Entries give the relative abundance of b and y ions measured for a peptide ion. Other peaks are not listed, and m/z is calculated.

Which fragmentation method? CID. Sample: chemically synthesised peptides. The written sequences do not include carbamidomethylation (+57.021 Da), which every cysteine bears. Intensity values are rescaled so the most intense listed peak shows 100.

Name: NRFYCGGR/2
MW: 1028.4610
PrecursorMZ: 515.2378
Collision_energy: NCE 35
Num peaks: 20
175.119 14 y1
225.100 1 y4²⁺
232.140 3 y2
271.151 20 b2
289.162 15 y3
291.145 1 b4²⁺
371.160 3 b5²⁺
380.166 3 y6²⁺
399.671 3 b6²⁺
418.220 13 b3
428.182 8 b7²⁺
449.193 42 y4
458.216 22 y7²⁺
581.283 29 b4
612.256 61 y5
741.314 29 b5
759.324 100 y6
798.335 17 b6
855.357 41 b7
915.425 1 y7

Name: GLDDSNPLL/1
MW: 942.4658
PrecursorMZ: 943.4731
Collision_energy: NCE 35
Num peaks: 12
286.140 1 b3
342.239 26 y3
401.167 6 b4
456.282 14 y4
488.199 5 b5
543.314 4 y5
602.242 62 b6
658.341 2 y6
699.294 10 b7
773.368 19 y7
812.378 100 b8
886.452 1 y8

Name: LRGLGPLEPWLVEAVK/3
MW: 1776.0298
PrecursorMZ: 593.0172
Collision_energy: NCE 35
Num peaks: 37
223.634 1 y4²⁺
246.181 1 y2
249.163 1 b5²⁺
270.192 1 b2
297.690 1 b6²⁺
317.218 1 y3
327.214 1 b3
329.710 1 y6²⁺
354.232 3 b7²⁺
418.753 17 b8²⁺
422.750 1 y7²⁺
440.298 1 b4
446.261 3 y4
467.279 3 b9²⁺
471.276 100 y8²⁺
497.319 1 b5
535.798 6 y9²⁺
545.329 5 y5
560.319 4 b10²⁺
594.372 1 b6
616.861 9 b11²⁺
640.866 1 y11²⁺
658.413 4 y6
666.395 4 b12²⁺
707.456 5 b7
730.917 2 b13²⁺
766.435 2 b14²⁺
815.969 14 b15²⁺
832.480 1 y15²⁺
836.499 39 b8
844.493 2 y7
933.552 1 b9
941.545 20 y8
1070.588 1 y9
1119.631 1 b10
1183.672 1 y10
1232.715 1 b11